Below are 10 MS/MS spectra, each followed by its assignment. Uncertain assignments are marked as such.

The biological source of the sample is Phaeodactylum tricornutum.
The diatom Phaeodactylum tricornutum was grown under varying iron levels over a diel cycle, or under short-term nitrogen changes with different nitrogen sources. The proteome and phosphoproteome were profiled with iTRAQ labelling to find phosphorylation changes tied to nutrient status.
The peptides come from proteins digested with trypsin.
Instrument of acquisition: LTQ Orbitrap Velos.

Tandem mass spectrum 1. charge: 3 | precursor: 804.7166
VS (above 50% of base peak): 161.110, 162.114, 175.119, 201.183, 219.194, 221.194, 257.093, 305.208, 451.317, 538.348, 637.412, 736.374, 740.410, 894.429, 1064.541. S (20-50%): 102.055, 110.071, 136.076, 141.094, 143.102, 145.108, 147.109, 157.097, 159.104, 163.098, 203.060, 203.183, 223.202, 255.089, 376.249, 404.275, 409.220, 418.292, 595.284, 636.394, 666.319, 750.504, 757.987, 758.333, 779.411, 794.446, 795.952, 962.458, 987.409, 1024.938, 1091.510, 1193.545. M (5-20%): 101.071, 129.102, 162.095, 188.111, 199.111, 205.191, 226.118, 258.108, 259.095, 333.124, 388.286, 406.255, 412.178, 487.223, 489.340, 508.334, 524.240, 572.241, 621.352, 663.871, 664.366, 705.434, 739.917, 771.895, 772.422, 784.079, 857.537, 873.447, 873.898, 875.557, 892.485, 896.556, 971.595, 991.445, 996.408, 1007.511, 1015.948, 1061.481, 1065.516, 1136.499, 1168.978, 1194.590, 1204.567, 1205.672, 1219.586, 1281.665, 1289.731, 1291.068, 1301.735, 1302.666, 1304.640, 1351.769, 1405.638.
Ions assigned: Q immonium 101.071, E immonium 102.055, y1 175.119, internal AAD 258.108, b1 406.255, y3 409.220, y4 524.240, y5 595.284, b3 621.352, y6 666.319, b4 736.374, y7 779.411, y8 894.429, b6 962.458, y9 1007.511, y10 1064.541, b7 1091.510, b8 1219.586, b10 1405.638
Peptide: (+304.21)-TTNDPEEQEGIDLAADFSR
Match probability: 99%
Also possible: none

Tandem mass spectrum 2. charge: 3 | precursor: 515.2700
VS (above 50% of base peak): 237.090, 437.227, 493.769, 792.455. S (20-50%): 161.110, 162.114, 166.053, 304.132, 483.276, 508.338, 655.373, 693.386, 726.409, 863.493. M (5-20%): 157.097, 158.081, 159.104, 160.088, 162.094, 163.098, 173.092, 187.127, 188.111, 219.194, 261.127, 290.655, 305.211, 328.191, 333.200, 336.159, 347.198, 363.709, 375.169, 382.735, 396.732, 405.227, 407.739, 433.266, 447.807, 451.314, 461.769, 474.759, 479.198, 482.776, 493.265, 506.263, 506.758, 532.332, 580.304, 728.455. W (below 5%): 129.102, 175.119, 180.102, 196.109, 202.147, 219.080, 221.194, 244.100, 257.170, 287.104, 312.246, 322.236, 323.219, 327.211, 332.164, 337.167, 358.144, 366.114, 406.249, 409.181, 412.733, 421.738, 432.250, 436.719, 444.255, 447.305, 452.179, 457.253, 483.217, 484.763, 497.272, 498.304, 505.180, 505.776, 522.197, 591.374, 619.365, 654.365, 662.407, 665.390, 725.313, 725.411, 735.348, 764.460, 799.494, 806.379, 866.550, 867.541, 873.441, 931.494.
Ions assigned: no ion series assigned
Peptide: unassigned

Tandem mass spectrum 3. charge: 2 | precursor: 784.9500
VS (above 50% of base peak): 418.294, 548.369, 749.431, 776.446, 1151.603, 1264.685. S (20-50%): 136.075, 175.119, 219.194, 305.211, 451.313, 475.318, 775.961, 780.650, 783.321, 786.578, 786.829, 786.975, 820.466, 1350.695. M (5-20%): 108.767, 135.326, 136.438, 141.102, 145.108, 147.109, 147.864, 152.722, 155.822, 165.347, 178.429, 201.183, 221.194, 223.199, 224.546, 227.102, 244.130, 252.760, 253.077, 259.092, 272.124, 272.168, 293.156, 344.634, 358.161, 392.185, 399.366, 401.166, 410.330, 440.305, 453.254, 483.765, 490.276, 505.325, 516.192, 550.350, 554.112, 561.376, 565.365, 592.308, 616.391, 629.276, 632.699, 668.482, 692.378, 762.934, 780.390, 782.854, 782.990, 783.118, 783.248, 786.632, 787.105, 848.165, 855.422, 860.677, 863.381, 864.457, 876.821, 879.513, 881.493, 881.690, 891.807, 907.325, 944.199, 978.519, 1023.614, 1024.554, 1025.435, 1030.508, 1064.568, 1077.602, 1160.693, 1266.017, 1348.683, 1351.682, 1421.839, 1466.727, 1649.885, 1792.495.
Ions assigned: y1 175.119, cleaved tag 305.211, b1 418.294, b2 505.325, y6 749.431, precursor-17^2 776.446, b5 820.466, y7 864.457, y9 1064.568, y10 1151.603, b8 1160.693
Peptide: (+304.21)-LSTVDNLIFSR
Match probability: 70%
Also possible: something else (30%)

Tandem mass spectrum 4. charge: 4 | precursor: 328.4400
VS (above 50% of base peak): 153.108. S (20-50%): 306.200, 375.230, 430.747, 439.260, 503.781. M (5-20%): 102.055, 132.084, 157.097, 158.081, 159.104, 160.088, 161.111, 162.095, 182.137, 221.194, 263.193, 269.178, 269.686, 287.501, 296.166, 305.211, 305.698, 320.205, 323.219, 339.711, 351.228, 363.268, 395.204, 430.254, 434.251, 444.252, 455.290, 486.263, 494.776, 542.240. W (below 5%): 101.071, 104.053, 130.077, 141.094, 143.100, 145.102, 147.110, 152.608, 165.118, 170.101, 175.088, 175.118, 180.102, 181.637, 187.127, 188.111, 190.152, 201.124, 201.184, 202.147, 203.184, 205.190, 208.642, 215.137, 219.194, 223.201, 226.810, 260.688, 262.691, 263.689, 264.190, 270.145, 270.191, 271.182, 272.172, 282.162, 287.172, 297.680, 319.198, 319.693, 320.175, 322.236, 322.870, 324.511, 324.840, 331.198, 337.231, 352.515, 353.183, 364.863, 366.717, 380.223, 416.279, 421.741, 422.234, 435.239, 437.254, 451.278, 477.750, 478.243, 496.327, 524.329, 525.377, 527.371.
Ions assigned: no ion series assigned
Peptide: no confident match

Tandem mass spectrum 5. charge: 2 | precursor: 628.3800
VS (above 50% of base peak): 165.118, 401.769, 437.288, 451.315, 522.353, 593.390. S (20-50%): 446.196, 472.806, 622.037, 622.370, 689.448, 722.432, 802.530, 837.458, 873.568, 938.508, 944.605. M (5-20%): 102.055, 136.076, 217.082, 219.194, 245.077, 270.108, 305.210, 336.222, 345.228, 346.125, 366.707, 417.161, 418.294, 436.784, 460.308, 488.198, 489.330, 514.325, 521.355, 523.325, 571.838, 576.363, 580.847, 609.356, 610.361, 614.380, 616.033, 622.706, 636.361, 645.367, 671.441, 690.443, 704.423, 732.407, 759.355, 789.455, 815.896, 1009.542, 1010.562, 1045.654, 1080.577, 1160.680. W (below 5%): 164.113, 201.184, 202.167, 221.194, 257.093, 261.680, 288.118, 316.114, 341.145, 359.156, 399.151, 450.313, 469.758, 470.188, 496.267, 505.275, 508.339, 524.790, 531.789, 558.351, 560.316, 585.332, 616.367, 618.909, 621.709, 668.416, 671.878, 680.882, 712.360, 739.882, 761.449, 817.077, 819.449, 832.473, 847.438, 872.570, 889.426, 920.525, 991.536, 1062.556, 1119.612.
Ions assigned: cleaved tag 305.210, b1 418.294, y1 451.315, b2 489.330, y2 508.339, b3-18 558.351, b3 576.363
Peptide: (+304.21)-LASDGGK(+304.21)
Match probability: 35%
Also possible: something else (65%)

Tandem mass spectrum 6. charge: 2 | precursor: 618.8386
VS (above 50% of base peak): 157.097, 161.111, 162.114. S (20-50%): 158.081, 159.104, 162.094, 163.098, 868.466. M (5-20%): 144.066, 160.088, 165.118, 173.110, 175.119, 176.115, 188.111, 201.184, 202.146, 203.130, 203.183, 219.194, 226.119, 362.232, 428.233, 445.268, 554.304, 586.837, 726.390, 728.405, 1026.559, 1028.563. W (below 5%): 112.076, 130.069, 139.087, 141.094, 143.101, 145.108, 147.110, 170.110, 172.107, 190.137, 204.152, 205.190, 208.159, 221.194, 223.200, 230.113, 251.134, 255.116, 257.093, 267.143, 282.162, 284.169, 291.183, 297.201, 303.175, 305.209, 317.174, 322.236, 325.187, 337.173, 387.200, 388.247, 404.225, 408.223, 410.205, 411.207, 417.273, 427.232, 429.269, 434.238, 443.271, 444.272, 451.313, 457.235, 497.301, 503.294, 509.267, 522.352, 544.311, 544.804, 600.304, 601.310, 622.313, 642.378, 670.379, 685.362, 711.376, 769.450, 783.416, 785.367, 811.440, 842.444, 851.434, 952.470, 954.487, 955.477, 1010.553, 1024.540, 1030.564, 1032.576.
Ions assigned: y1 175.119, y2 303.175, b1 362.232, y3-17 387.200, y3 404.225, b2-64 445.268, y4 503.294, b2 509.267, precursor-64^2 586.837, b4-64 670.379, y6-17 711.376, y6 728.405, b5-64 769.450, y7-64 811.440
Peptide: (+304.21)-GM(+15.99)PQVTQR
Match probability: 85%
Also possible: something else (15%)

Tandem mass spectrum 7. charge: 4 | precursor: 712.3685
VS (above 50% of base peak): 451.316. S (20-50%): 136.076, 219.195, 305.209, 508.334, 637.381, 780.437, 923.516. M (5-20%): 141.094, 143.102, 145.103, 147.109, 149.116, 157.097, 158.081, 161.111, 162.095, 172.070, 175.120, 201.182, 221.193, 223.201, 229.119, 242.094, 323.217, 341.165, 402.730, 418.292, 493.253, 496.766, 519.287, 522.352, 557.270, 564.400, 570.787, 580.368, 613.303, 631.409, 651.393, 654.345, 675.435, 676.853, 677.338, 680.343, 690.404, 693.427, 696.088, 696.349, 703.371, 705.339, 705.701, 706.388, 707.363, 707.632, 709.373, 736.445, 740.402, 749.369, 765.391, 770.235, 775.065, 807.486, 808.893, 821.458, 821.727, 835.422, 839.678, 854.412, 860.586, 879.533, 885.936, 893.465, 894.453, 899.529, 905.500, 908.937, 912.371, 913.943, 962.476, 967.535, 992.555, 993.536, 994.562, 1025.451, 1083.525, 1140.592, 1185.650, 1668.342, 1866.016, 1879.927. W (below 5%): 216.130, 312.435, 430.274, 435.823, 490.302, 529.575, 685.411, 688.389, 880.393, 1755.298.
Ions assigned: Y immonium 136.076, cleaved tag 305.209, b1 418.292, y1 451.316, y2 508.334, y3 637.381, b4 675.435, y4 736.445, y5 899.529, b6-18 905.500, y14^2 913.943, b6 923.516, y15^2 962.476
Peptide: (+304.21)-LVGTM(+15.99)TPPEEGDSAEIYVEGK(+304.21)
Match probability: 90%
Also possible: none

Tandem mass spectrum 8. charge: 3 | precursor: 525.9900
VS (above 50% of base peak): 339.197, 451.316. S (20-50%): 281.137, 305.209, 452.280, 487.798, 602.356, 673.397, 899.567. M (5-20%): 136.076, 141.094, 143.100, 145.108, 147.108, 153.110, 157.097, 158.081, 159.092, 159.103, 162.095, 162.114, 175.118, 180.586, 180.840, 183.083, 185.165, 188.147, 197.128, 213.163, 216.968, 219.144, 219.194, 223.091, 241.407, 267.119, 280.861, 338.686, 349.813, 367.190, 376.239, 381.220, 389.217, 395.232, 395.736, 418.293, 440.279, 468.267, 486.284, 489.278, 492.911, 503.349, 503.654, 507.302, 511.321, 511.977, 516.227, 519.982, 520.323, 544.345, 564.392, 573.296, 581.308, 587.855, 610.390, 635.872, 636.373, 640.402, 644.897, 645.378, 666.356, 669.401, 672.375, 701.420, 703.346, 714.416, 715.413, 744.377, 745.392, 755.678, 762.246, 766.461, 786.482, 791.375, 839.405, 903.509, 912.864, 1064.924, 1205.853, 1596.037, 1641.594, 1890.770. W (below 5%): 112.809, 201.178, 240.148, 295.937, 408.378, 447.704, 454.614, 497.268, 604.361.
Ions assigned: y1 175.118, cleaved tag 305.209, b3^2 339.197, b4^2 395.736, b5^2 452.280, b6^2 487.798, y4 489.278, precursor-18^3 519.982, b7^2 544.345, b8^2 587.855, y5 602.356, b9-18^2 635.872, b9-17^2 636.373, y6 673.397, b10^2 701.420, y7 786.482, y8 899.567
Peptide: (+304.21)-RTDLLALSNLR
Match probability: 90%
Also possible: none

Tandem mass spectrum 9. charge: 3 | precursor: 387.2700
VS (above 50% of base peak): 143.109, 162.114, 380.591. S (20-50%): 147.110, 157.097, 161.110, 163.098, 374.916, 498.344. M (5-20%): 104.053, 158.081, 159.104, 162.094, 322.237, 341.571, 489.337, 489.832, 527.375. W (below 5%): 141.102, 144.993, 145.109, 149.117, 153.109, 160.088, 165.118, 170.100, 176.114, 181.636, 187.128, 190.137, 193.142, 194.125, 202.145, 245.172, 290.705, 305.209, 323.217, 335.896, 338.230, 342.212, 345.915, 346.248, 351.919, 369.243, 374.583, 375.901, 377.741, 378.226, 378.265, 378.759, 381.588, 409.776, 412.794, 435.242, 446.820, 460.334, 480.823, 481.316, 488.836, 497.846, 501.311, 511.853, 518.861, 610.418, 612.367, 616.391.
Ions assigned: no ion series assigned
Peptide: none found

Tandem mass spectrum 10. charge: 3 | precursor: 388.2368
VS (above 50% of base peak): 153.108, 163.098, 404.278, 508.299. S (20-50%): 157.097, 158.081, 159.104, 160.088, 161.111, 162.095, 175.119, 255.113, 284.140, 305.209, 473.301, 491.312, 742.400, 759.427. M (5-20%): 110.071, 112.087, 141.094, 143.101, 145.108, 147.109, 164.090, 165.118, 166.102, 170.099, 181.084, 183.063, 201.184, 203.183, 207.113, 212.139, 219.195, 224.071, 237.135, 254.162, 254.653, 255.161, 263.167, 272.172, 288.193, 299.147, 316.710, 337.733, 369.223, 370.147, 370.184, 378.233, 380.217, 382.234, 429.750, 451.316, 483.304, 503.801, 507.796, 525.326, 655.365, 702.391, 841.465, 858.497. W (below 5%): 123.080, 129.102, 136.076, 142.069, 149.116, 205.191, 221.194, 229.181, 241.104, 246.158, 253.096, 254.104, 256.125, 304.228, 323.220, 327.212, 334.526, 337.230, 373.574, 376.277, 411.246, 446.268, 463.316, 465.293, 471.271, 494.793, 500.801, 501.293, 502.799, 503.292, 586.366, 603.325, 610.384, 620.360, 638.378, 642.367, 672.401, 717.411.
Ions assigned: R-17 immonium 112.087, y1 175.119, y2-18 254.162, y4-17^2 254.653, y4^2 263.167, y2 272.172, y6^2 380.217, precursor-18^3 382.234, b1 404.278, y3-17 411.246, b5^2 446.268, a2 463.316, b2-18 473.301, b2 491.312, b6^2 494.793, y4-17 508.299, y4 525.326, a3 610.384, b3 638.378, y5-17 655.365, y5 672.401, y6-17 742.400, y6 759.427
Peptide: (+304.21)-VSFPRPR
Match probability: 65%
Also possible: something else (35%)